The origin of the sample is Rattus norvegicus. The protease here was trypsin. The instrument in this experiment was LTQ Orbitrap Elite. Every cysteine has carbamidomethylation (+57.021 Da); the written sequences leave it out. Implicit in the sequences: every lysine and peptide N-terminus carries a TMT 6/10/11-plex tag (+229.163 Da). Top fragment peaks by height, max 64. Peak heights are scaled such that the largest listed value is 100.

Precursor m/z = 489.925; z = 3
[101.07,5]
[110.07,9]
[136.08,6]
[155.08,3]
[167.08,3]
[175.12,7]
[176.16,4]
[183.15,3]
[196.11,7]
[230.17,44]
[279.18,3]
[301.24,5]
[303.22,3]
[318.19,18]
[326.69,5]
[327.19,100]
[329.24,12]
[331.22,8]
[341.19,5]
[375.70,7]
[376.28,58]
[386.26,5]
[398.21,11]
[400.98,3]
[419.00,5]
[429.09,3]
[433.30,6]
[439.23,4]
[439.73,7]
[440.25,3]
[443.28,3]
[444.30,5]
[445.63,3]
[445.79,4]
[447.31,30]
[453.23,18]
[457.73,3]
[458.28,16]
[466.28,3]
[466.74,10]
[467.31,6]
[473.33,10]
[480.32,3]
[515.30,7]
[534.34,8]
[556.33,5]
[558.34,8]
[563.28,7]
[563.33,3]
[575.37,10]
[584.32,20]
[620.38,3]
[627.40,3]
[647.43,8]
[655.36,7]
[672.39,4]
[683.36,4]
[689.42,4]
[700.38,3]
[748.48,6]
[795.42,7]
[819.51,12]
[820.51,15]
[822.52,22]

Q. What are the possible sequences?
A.
* VEGS[Phospho]PNQAK [0.99]

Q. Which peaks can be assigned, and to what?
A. 376.28 is y1; 230.17 is cleaved tag; 447.31 is y2; 584.32 is b4-H3PO4; 458.28 is b2; 329.24 is b1; 575.37 is y3; 558.34 is y3-NH3; 795.42 is b6-H3PO4; 515.30 is b3; 301.24 is a1; 101.07 is immonium Q; 672.39 is y4-NH3; 689.42 is y4